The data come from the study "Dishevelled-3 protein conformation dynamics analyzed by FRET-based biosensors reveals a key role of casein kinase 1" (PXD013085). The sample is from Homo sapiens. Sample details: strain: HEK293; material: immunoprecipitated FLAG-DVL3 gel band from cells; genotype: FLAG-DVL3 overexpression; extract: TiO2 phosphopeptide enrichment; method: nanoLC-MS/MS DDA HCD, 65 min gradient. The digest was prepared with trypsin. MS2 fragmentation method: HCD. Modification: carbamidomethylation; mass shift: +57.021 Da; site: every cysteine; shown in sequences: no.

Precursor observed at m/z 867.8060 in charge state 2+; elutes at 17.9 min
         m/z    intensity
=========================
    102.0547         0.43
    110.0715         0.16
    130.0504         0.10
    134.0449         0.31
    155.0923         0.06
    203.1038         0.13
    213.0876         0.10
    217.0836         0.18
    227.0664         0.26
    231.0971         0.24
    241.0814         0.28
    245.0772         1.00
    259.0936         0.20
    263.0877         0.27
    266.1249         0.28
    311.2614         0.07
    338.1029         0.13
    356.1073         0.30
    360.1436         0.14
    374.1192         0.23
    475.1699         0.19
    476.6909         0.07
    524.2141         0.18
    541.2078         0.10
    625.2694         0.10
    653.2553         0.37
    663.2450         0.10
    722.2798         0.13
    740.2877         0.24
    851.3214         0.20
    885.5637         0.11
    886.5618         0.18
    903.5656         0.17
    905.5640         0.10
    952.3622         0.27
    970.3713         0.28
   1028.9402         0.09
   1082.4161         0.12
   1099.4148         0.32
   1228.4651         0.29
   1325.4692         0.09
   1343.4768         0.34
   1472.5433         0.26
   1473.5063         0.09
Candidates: {"HQEEESETEEDEED": "99%"}
Molecular formula: C66H95N17O38; Calculated monoisotopic mass: 1733.6024 Da; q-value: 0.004; Source protein: Filaggrin-2 (FLG2, Q5D862); Species: Homo sapiens; Measured neutral mass: 1733.597 Da; Residues the ladder does not order: H1-Q2, E7-T8
Peak identities:
134.0449,y1
263.0877,y2
266.1249,b2
524.2141,b4
653.2553,b5
740.2877,b6
970.3713,b8
1099.4148,b9
1228.4651,b10
1343.4768,b11
1472.5433,b12
245.0772,y2-H2O
374.1192,y3-H2O
722.2798,b6-H2O
851.3214,b7-H2O
952.3622,b8-H2O
476.6909,b8-H2O^2
541.2078,b9-H2O^2
1325.4692,b11-H2O
663.2450,b11-H2O^2
203.1038,ET-CO internal
213.0876,ET-H2O internal
217.0836,ES internal
231.0971,ET internal
241.0814,EE-H2O internal
259.0936,EE internal
360.1436,ETE internal
475.1699,EEES internal
102.0547,immonium E
110.0715,immonium H